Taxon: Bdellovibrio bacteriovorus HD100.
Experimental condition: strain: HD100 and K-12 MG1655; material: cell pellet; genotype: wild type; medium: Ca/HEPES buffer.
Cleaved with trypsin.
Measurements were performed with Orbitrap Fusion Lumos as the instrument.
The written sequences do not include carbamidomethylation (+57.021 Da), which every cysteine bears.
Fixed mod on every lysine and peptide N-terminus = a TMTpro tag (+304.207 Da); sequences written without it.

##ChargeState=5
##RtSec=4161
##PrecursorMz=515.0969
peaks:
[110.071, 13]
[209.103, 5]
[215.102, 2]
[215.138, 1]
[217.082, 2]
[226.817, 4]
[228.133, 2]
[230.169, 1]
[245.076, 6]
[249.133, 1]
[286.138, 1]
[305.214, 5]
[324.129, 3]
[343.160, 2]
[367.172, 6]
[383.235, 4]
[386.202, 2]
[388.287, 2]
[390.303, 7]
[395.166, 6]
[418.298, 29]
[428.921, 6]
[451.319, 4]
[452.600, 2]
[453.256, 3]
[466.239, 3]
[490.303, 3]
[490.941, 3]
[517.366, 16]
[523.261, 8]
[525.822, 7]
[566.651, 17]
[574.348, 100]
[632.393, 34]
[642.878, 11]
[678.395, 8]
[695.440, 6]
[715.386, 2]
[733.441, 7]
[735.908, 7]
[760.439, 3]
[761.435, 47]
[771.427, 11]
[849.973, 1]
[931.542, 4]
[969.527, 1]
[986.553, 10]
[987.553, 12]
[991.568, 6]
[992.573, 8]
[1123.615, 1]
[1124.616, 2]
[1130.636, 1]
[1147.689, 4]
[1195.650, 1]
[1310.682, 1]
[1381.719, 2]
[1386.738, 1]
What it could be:
1) IVDELGVADAHPAGARPFK (0.99)
Modified residues: only the fixed ones
Molecular formula: C104[13C]14H189N27[15N]4O32
Calculated mass: 2570.4466 Da
Intensity explained: 83%
Cleavages seen: 15 of 18
Source protein: 2-methylcitrate dehydratase (Bd2500, Q6MKA6)
Precursor neutral mass: 2570.448 Da
Order not fixed by the main ion series: G14-R16, P17-F18
Fragment assignments:
mz,ion
110.071,imm. H
209.103,int(AH)
215.102,int(VD)
217.082,int(DE-CO)
228.133,int(GVA)
245.076,int(DE)
286.138,int(VAD)
305.214,tag ion
324.129,int(DAH)
343.160,int(GVAD)
383.235,y8+++
390.303,a1
395.166,int(ADAH)
418.298,b1
428.921,y9+++
451.319,y1
452.600,y10+++
453.256,int(PAGAR)
490.303,y6++
490.941,y11+++
517.366,b2
525.822,y7++
566.651,y14+++
574.348,y8++
632.393,b3
642.878,y9++
678.395,y10++
695.440,y3
733.441,a4
735.908,y11++
761.435,b4
771.427,y12++
931.542,b6
1147.689,y8